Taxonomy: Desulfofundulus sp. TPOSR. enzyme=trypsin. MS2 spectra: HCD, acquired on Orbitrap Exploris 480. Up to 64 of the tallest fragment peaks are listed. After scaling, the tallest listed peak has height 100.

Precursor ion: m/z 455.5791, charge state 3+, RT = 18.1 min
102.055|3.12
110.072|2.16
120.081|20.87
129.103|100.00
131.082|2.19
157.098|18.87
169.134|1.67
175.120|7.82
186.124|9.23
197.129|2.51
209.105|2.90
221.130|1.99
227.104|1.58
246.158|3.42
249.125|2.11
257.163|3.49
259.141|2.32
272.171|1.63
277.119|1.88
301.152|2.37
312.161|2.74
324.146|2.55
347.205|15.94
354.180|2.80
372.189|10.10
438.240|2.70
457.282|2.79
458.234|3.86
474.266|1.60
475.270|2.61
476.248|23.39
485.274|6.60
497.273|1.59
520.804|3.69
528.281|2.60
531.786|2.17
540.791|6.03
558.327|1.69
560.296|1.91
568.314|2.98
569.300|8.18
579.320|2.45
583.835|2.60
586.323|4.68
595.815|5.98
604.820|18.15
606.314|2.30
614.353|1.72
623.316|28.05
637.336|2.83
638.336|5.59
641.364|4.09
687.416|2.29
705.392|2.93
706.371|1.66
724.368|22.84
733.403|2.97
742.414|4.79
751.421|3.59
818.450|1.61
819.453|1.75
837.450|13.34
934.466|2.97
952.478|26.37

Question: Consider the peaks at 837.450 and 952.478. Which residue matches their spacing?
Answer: Observed 115.028, residue mass 115.027, matched to aspartate (D).

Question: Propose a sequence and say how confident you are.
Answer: GVAGKDLTFETAR
Confidence in the match: 99%
Other contenders: n/a

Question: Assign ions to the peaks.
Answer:
m/z 129.103: a2
m/z 623.316: y5
m/z 952.478: y8
m/z 476.248: y4
m/z 724.368: y6
m/z 120.081: imm F
m/z 157.098: b2
m/z 604.820: y11++
m/z 347.205: y3
m/z 837.450: y7
m/z 372.189: internal-AGKD
m/z 186.124: internal-GK
m/z 569.300: y10++
m/z 175.120: y1
m/z 540.791: y9++
m/z 595.815: b12++
m/z 742.414: b8
m/z 641.364: b7
m/z 458.234: y4-H2O
m/z 257.163: internal-AGK
m/z 246.158: y2
m/z 102.055: imm E
m/z 934.466: y8-H2O
m/z 312.161: y5++
m/z 528.281: b6
m/z 301.152: internal-GKD
m/z 531.786: y9-H2O++
m/z 249.125: internal-TF
m/z 221.130: internal-TF-CO
m/z 560.296: b11++
m/z 277.119: internal-FE

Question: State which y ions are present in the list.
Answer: y1, y2, y3, y4, y5, y6, y7, y8, y9, y10 and y11.

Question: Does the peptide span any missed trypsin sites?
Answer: The number of missed sites is 1: after K5.